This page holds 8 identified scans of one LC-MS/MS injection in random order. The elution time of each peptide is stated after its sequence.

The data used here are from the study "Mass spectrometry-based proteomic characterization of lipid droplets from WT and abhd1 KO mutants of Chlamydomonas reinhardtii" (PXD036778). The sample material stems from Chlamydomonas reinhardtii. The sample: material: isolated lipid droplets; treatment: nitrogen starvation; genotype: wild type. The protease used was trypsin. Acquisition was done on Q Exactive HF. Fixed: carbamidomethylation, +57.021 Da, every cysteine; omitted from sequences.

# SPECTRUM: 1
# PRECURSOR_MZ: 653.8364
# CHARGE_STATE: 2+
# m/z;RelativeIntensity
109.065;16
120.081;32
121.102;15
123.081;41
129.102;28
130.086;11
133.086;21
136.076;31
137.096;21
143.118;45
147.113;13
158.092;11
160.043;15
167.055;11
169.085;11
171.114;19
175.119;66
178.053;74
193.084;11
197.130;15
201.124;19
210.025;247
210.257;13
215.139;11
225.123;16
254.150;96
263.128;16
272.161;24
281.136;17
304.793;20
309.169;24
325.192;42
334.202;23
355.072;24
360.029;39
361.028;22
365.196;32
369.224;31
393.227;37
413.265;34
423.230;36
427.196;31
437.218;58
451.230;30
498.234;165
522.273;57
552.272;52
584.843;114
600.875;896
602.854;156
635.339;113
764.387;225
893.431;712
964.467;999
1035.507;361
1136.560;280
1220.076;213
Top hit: GLTAAEIEEAFR, 0.99
Labelled peaks: 120.081 = imm. F, 143.118 = a2, 158.092 = y1-NH3, 171.114 = b2, 175.119 = y1, 197.130 = LT-H2O internal, 215.139 = LT internal, 254.150 = b3-H2O, 272.161 = b3, 325.192 = b4-H2O, 393.227 = y3, 522.273 = y4, 764.387 = y6, 893.431 = y7, 964.467 = y8, 1035.507 = y9, 1136.560 = y10
Retention time: 116.7 min

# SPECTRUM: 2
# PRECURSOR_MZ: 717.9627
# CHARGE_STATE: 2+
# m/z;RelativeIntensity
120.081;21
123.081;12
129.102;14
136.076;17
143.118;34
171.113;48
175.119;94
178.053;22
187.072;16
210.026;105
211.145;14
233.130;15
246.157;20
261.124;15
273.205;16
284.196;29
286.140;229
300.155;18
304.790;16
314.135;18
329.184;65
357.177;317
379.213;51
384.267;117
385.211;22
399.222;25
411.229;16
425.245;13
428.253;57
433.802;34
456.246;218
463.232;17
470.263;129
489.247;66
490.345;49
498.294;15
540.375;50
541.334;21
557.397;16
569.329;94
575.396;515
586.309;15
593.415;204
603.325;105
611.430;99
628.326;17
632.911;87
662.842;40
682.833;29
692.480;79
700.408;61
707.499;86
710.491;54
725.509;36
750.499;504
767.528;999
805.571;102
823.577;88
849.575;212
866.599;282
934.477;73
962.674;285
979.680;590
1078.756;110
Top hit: AVDAVLVPLLLRR, 0.99
Labelled peaks: 143.118 = a2, 171.113 = b2, 175.119 = y1, 187.072 = DA internal, 211.145 = PL internal, 284.196 = AVL internal, 286.140 = b3, 329.184 = a4, 357.177 = b4, 384.267 = y6 2+, 385.211 = VDAV internal, 399.222 = DAVL internal, 428.253 = a5, 433.802 = y7 2+, 456.246 = b5, 490.345 = y8 2+, 541.334 = a6, 569.329 = b6, 575.396 = y10 2+, 593.415 = PLLLR internal, 632.911 = y11 2+, 750.499 = y6-NH3, 767.528 = y6, 849.575 = y7-NH3, 866.599 = y7, 979.680 = y8, 1078.756 = y9
Retention time: 126.3 min

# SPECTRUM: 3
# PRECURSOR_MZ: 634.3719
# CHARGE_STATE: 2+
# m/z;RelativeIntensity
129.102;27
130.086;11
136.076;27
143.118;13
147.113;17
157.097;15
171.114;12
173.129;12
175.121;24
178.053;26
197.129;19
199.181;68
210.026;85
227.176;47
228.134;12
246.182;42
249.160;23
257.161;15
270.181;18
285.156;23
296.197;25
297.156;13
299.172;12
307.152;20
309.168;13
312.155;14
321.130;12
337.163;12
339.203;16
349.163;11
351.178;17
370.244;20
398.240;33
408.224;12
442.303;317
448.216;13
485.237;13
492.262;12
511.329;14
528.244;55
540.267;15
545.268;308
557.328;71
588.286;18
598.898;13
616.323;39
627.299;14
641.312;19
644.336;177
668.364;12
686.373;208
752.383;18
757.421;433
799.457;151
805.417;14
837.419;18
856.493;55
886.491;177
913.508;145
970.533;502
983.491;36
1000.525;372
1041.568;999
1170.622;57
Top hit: LLAGGVLVPSGER, 0.99
Labelled peaks: 175.121 = y1, 197.129 = VP internal, 199.181 = a2, 227.176 = b2, 285.156 = AGGV internal, 299.172 = LAGG internal, 448.216 = y4, 511.329 = b6, 528.244 = y5-NH3, 545.268 = y5, 644.336 = y6, 757.421 = y7, 856.493 = y8, 913.508 = y9, 970.533 = y10, 1041.568 = y11
Another precursor seems to contribute: VGLNSIEDPVVK/2 at m/z 635.36, with 147.113 = y1, 157.097 = b2, 246.182 = y2, 270.181 = b3, 442.303 = y4, 557.328 = y5, 686.373 = y6, 799.457 = y7, 886.491 = y8
Retention time: 79.7 min

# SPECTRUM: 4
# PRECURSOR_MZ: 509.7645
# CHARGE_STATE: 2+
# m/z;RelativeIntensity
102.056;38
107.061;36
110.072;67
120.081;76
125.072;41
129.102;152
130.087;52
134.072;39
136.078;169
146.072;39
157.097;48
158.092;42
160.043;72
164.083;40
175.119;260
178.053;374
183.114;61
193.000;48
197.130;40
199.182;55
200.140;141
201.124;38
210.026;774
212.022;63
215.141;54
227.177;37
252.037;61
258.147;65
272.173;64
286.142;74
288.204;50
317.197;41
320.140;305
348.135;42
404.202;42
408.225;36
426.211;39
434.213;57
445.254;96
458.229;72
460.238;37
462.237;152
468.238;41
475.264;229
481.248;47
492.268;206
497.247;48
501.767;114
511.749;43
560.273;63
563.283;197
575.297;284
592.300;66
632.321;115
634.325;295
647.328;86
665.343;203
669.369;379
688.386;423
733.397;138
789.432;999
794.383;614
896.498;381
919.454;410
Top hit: VGEVATWEK, 0.99
Labelled peaks: 102.056 = imm. E, 129.102 = a2, 130.087 = y1-NH3, 157.097 = b2, 258.147 = a3, 286.142 = b3, 460.238 = y8 2+, 462.237 = y3, 563.283 = y4, 634.325 = y5, 733.397 = y6, 919.454 = y8
Retention time: 42.6 min

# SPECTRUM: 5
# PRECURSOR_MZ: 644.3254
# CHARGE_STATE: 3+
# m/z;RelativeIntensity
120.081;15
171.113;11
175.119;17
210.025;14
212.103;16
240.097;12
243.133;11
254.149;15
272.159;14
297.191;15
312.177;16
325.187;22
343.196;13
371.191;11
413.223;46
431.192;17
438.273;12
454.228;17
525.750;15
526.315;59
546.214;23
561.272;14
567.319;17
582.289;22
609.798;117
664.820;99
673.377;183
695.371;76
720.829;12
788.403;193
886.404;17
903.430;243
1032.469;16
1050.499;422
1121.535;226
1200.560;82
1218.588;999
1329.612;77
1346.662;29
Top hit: LGTALEQPAFDDFLTHR, 0.99
Labelled peaks: 120.081 = imm. F, 171.113 = b2, 175.119 = y1, 243.133 = LE internal, 254.149 = b3-H2O, 272.159 = b3, 312.177 = y2, 325.187 = b4-H2O, 343.196 = b4, 371.191 = LEQ internal, 413.223 = y3, 431.192 = PAFD internal, 438.273 = b5-H2O, 525.750 = y8 2+, 546.214 = PAFDD internal, 561.272 = y9 2+, 609.798 = y10 2+, 664.820 = y11-H2O 2+, 673.377 = y5, 695.371 = b7-H2O, 788.403 = y6, 886.404 = y7-NH3, 903.430 = y7, 1050.499 = y8, 1121.535 = y9, 1218.588 = y10, 1329.612 = y11-NH3
Retention time: 121.0 min

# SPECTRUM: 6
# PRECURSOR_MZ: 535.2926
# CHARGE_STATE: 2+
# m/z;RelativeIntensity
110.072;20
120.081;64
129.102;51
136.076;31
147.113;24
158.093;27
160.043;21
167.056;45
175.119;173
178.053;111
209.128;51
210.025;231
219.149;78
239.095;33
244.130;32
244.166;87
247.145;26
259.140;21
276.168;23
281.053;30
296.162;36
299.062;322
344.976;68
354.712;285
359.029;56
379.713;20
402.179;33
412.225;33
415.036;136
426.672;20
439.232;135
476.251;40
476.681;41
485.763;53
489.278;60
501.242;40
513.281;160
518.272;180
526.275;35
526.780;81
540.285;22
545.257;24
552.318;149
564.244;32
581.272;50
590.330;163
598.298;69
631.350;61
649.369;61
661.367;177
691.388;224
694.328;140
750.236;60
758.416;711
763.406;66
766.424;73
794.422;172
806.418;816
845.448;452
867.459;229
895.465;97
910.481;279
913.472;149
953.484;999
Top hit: VFDRIYTR, 0.99
Labelled peaks: 120.081 = imm. F, 136.076 = imm. Y, 158.093 = y1-NH3, 175.119 = y1, 219.149 = a2, 247.145 = b2, 259.140 = y2-NH3, 276.168 = y2, 354.712 = y5 2+, 412.225 = y6 2+, 439.232 = y3, 485.763 = y7 2+, 501.242 = b4-NH3, 518.272 = b4, 526.780 = precursor-NH3 2+, 552.318 = y4, 631.350 = b5, 691.388 = y5-NH3, 766.424 = a6, 794.422 = b6, 806.418 = y6-NH3, 895.465 = b7, 953.484 = y7-NH3
Retention time: 40.5 min

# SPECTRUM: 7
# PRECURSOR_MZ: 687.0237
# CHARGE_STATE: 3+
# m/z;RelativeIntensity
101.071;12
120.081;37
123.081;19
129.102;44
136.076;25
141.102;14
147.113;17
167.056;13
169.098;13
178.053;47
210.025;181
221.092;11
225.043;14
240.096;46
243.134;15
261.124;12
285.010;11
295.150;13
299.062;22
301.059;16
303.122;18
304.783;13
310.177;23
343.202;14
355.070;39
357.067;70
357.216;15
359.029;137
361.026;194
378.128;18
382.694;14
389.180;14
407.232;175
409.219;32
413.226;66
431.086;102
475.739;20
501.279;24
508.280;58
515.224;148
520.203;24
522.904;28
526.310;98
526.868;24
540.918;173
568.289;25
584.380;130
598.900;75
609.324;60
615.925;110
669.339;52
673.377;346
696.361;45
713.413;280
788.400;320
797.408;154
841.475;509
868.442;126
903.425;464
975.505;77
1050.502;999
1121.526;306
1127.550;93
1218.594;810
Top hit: KLGTALEQPAFDDFLTHR, 0.99
Labelled peaks: 101.071 = imm. Q, 120.081 = imm. F, 141.102 = b3-H2O 2+, 169.098 = PA internal, 243.134 = LE internal, 295.150 = y2-NH3, 357.216 = b7 2+, 378.128 = FDD internal, 413.226 = y3, 526.310 = y4, 584.380 = b6, 673.377 = y5, 713.413 = b7, 788.400 = y6, 841.475 = b8, 903.425 = y7, 1050.502 = y8, 1121.526 = y9, 1218.594 = y10
Retention time: 107.6 min

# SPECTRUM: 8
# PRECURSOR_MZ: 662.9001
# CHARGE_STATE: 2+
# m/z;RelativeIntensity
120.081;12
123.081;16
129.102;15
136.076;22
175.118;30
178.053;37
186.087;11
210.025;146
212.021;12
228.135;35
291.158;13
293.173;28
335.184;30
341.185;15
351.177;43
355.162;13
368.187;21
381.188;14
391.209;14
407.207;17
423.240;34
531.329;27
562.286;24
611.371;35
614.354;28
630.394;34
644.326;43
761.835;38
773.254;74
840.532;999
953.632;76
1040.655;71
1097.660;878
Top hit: VQGSLPIVGLVSR, 0.99
Labelled peaks: 175.118 = y1, 186.087 = QG internal, 228.135 = b2, 355.162 = b4-NH3, 531.329 = y5, 630.394 = y6, 840.532 = y8, 953.632 = y9, 1040.655 = y10, 1097.660 = y11
Retention time: 114.0 min